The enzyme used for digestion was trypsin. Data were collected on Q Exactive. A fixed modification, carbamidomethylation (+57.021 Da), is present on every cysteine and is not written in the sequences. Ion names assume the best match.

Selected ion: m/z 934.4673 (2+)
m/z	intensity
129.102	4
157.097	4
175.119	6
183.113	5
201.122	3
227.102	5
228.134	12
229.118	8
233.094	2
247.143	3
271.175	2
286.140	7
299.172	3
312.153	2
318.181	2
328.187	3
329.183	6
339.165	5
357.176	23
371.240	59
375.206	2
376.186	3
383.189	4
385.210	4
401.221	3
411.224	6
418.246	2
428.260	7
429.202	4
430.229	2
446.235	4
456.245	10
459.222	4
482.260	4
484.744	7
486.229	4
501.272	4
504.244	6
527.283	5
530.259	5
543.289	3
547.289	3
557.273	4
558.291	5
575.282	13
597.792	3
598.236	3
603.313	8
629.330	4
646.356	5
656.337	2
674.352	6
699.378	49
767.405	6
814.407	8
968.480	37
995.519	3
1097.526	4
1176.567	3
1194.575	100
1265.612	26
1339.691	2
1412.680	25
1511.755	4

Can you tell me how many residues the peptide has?
19 amino acid residues.

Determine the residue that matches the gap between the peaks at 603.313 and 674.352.
The residue matching the gap of 71.039 is alanine (A), residue mass 71.037.

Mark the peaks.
{"175.12": "y1", "371.24": "y3", "543.29": "y5", "699.38": "y7", "814.41": "y8", "968.48": "y10", "484.74": "y10^2+", "1097.53": "y11", "1194.58": "y12", "597.79": "y12^2+", "1265.61": "y13", "1412.68": "y14", "1511.76": "y15", "228.13": "b3", "357.18": "b4", "456.25": "b5", "603.31": "b6", "674.35": "b7", "1176.57": "y12-H2O", "339.17": "b4-H2O", "656.34": "b7-H2O", "329.18": "a4", "646.36": "a7", "129.10": "int GV-CO", "157.10": "int GV", "201.12": "int VE-CO", "227.10": "int PE", "229.12": "int VE", "247.14": "int VF", "286.14": "int GVE", "312.15": "int DPV", "318.18": "int VFA", "328.19": "int VEV", "376.19": "int EVF", "385.21": "int GVEV"}

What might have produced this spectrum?
AGVEVFAPEPGN(deam)GVGDPVR
Match confidence: 0.99